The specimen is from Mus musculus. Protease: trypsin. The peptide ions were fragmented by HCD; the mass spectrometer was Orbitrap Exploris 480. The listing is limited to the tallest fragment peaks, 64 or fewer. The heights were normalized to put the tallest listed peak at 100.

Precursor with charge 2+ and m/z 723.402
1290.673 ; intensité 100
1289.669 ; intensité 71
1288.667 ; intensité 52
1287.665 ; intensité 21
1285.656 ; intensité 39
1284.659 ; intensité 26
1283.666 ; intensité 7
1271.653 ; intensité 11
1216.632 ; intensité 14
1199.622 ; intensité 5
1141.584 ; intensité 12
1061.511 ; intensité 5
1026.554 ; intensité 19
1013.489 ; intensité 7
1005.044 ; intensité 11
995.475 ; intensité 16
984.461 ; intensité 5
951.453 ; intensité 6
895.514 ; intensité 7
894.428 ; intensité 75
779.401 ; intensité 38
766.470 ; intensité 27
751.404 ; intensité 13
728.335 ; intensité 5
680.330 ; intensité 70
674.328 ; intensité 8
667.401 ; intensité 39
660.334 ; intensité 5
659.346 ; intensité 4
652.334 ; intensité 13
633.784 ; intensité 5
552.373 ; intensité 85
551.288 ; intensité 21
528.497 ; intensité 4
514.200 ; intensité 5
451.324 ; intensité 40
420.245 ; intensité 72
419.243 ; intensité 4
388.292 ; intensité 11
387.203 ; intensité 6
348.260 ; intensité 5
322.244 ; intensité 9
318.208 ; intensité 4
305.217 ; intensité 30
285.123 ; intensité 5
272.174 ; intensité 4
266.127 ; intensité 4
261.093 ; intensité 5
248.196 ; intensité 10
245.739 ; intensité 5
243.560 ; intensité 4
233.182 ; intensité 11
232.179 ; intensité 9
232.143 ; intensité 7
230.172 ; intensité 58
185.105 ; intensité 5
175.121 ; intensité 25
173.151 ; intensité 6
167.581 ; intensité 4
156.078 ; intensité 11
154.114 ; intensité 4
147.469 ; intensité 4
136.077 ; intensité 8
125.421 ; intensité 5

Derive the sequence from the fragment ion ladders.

Converting the precursor at m/z 723.402 (2+) to neutral mass gives 1444.789 Da.

The y-ion series, read from the C-terminus, with a start of 19.018 (water plus a proton):
y1 451.324: +432.306 = K(+304.21)
y2 552.373: +101.049 = T
y3 667.401: +115.028 = D
y4 766.470: +99.069 = V
y5 895.514: +129.044 = E
y6 1026.554: +131.040 = M
From the last y ion up to MH+: 419.24 = D with the terminal +304.21

b ladder, starting at 1.007 for a proton, read from the N-terminus:
b1 420.245: +419.238 = D with the terminal +304.21
b2 551.288: +131.043 = M
b3 680.330: +129.042 = E
b4 779.401: +99.071 = V
b5 894.428: +115.027 = D
b6 995.475: +101.047 = T
MH+ less water exceeds the last b ion by 432.31, corresponding to K(+304.21)

Calculated mass 1444.773 Da; matched peptide (tmtpro)-DMEVDTK(tmtpro).

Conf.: near certain
Interpreted peaks: {"552.373": "y2", "894.428": "b5", "420.245": "b1", "680.330": "b3", "451.324": "y1", "667.401": "y3", "779.401": "b4", "305.217": "intact tag", "766.470": "y4", "551.288": "b2", "1026.554": "y6", "995.475": "b6", "751.404": "a4", "652.334": "a3", "895.514": "y5", "261.093": "int. ME"}